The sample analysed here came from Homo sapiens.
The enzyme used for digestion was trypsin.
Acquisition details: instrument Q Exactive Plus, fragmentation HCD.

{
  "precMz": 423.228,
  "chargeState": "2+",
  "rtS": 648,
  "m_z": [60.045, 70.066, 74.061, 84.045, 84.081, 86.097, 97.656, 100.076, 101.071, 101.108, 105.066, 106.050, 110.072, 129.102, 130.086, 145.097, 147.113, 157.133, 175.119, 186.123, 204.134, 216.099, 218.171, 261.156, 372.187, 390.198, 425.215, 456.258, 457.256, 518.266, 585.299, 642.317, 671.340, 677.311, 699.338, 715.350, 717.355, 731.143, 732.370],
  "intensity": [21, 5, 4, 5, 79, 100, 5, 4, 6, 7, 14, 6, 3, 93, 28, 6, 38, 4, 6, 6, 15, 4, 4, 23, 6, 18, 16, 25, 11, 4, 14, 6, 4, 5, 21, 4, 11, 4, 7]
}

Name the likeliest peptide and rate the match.
IARDEGGK (99%)

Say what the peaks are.
84.05: Imm-E-H2O, 84.08: Imm-K-NH3, 86.10: Imm-L/I, 101.11: Imm-K, 129.10: y1-H2O, 130.09: y1-NH3, 147.11: y1, 157.13: a2, 186.12: y2-H2O, 204.13: y2, 261.16: y3, 372.19: y4-H2O, 390.20: y4, 456.26: b4, 585.30: b5, 642.32: b6, 699.34: b7, 732.37: y7

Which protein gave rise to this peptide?
ADP/ATP translocase 2 (SLC25A5, P05141), residues 261 to 268.

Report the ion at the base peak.
m/z 86.097 corresponds to Imm-L/I, i.e. the immonium ion of leucine or isoleucine.

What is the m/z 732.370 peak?
The signal at m/z 732.370 is annotated y7: the last 7 residues (ARDEGGK), charge 1+.

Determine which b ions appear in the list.
b4, b5, b6 and b7.